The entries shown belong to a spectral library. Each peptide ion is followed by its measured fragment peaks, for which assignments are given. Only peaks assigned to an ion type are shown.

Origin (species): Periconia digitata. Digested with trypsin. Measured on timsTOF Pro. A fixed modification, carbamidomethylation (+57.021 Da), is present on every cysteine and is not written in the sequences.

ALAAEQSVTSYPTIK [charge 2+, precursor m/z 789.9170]
256.159 42 b3
361.242 14 y3
385.205 20 internal LAAE
400.183 24 internal AAEQ
416.175 14 internal AEQS
428.247 19 a5
438.232 14 b5-H2O
456.240 96 b5
458.292 269 y4
584.299 111 b6
621.354 105 y5
654.314 44 b7-NH3
671.328 90 b7
708.387 201 y6
752.390 103 b8-H2O
770.401 81 b8
809.435 422 y7
853.437 24 b9-H2O
871.446 68 b9
908.505 197 y8
940.466 39 b10-H2O
958.481 26 b10
995.536 373 y9
1103.535 92 b11-H2O
1106.567 44 y10-NH3
1121.542 29 b11
1123.592 298 y10
1234.614 19 y11-H2O
1235.617 37 y11-NH3
1252.637 225 y11
1305.662 39 y12-H2O
1323.681 179 y12
1376.676 73 y13-H2O
1394.720 314 y13
1578.826 999 p
Confidence: 0.99

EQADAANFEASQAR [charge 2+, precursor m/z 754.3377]
241.083 11 b2-NH3
311.133 28 b3-H2O
329.142 31 b3
426.158 103 b4-H2O
444.174 22 b4
461.244 75 y4
497.192 110 b5-H2O
515.202 67 b5
532.277 103 y5
568.231 115 b6-H2O
586.244 27 b6
661.320 201 y6
672.291 21 a7
682.268 49 b7-H2O
700.290 15 b7
745.331 40 p-H2O²⁺
808.389 200 y7
829.342 71 b8-H2O
904.421 33 y8-H2O
922.433 404 y8
976.389 20 b9
993.470 310 y9
1030.421 37 b10-NH3
1047.464 30 y10-NH3
1064.499 129 y10
1179.524 42 y11
1250.571 164 y12
1507.665 999 p
Confidence: 0.99

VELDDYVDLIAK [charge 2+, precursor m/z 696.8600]
218.150 39 y2
229.117 141 b2
342.205 38 b3
344.144 38 internal LDD
457.221 34 b4
554.241 38 b5-H2O
559.342 225 y5
572.247 88 b5
658.409 387 y6
688.360 56 p-NH3²⁺
717.310 25 b6-H2O
816.384 26 b7-H2O
821.466 427 y7
834.382 164 b7
919.472 18 y8-NH3
936.496 541 y8
1051.528 857 y9
1164.608 999 y10
1293.632 225 y11
1392.711 177 p
Confidence: 0.99